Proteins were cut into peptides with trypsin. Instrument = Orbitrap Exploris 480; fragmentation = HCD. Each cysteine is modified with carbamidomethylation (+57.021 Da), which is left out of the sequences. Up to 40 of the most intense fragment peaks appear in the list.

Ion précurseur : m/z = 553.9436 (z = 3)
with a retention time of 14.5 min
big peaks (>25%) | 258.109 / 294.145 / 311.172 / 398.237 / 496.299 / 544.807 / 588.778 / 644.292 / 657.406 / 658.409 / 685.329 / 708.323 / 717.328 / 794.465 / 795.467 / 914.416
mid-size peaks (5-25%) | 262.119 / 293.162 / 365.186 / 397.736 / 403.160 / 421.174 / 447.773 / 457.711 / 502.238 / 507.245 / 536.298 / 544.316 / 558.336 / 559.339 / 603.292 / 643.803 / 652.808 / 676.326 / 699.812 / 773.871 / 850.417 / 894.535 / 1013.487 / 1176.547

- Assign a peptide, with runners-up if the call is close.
  LIEQYVSSHTHAM[+15.9949]K
Estimated probability: 99%
Could also be: none

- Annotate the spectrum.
  294.145 y2, 365.186 y3, 403.160 internal EQY-18, 421.174 internal EQY, 457.711 y8(2+), 507.245 y9(2+), 588.778 y10(2+), 603.292 y5, 643.803 y11-18(2+), 644.292 y11-17(2+), 652.808 y11(2+), 685.329 y12-64(2+), 708.323 y12-18(2+), 717.328 y12(2+), 773.871 y13(2+), 850.417 y8-64, 914.416 y8, 1013.487 y9, 1176.547 y10
Likely also present: NPVHVLQAAR (2+), giving 311.172 b3, 558.336 y5, 657.406 y6, 794.465 y7